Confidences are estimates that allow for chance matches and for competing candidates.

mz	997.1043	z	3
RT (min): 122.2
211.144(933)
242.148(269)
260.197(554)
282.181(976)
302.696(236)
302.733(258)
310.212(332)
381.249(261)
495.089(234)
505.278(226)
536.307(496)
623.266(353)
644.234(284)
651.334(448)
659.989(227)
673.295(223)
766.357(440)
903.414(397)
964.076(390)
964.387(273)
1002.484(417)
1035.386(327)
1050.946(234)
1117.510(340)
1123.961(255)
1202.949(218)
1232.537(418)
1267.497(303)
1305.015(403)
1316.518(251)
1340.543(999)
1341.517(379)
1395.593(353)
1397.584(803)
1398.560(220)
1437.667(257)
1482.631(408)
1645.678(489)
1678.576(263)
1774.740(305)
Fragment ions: PI internal = 211.144 | y2 = 260.197 | PIA internal = 282.181 | b3 = 310.212 | b4 = 381.249 | y4 = 536.307 | y5 = 651.334 | y6 = 766.357 | y7 = 903.414 | y24^3+ = 964.076 | y8 = 1002.484 | y9 = 1117.510 | y18^2+ = 1123.961 | y10 = 1232.537 | y21^2+ = 1305.015 | y22^2+ = 1340.543 | y11 = 1395.593 | y12 = 1482.631 | y13 = 1645.678 | y14 = 1774.740
Peptide candidates:
* VPIASC[+57.0215]DFSTHEYSYDDVHDDFELK 99%
Mods: carbamidomethylation on C6
Elemental formula: C132H185N31O47S
Bonds covered: 16 of 24
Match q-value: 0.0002

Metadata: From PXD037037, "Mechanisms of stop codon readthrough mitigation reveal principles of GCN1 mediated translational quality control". Species in the dataset: Caenorhabditis elegans and Homo sapiens. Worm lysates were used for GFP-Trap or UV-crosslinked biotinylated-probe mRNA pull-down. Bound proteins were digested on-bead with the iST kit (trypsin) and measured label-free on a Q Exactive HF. Digestion was done with trypsin. Setup: Q Exactive HF, HCD.